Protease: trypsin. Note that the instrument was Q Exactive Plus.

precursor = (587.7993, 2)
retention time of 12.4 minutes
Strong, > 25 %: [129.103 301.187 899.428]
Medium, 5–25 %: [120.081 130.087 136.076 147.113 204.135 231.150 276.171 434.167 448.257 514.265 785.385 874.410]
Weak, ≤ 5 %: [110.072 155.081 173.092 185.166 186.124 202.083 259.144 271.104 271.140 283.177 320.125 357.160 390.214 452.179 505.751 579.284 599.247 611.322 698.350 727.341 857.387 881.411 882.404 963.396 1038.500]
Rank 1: FKNSSYFPGK (99%)
Modified residues: none; Monoisotopic mass: 1173.5819 Da; Error: +1.9 ppm; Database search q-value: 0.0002; Observed mass: 1173.584 Da
Ions assigned: 120.081 F immonium | 129.103 y1-H2O | 130.087 y1-NH3 | 136.076 Y immonium | 147.113 y1 | 155.081 PG internal | 186.124 y2-H2O | 202.083 NS internal | 204.135 y2 | 259.144 b2-NH3 | 276.171 b2 | 283.177 y3-H2O | 301.187 y3 | 390.214 b3 | 448.257 y4 | 452.179 NSSY internal | 505.751 y9-NH3++ | 514.265 y9++ | 579.284 parent-NH3++ | 611.322 y5 | 698.350 y6 | 727.341 b6 | 785.385 y7 | 857.387 b7-NH3 | 874.410 b7 | 881.411 y8-H2O | 882.404 y8-NH3 | 899.428 y8